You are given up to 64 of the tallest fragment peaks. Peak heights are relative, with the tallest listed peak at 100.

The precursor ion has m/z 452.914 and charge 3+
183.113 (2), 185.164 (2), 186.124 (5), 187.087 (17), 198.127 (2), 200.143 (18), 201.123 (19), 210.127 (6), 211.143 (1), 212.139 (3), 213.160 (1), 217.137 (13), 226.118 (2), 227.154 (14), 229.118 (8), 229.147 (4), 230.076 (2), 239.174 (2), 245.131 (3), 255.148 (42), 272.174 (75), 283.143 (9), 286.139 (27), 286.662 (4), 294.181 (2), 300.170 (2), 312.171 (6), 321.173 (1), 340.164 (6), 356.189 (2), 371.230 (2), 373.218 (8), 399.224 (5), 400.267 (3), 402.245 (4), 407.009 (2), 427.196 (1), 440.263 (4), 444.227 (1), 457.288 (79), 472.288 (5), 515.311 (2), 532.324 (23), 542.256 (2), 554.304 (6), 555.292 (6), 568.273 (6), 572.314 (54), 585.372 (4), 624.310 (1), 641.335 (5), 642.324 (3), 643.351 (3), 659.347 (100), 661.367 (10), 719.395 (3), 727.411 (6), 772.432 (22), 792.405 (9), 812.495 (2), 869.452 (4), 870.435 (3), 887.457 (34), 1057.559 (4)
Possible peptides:
1. AERLDVLEQQR | 25%
2. AERLDLVEQQR | 15%
3. DNIQAMVIVPTR | 5%
What each peak is, assuming the first: b3-NH3 340.164, b7²⁺ 399.224, y7²⁺ 444.227, b5-NH3 568.273, y10²⁺ 643.351, y6 772.432, y7-H2O 869.452, y7-NH3 870.435, y7 887.457

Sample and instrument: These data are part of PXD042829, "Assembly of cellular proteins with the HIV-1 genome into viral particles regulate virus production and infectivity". This sample is of Homo sapiens origin. Sample conditions: strain: SupT1; material: whole-cell lysate; dataset: whole-cell proteome. Peptides were generated by digestion with trypsin. MS instrument: Q Exactive. Where isotope peaks gave a fragment's charge, it was converted to its singly charged m/z.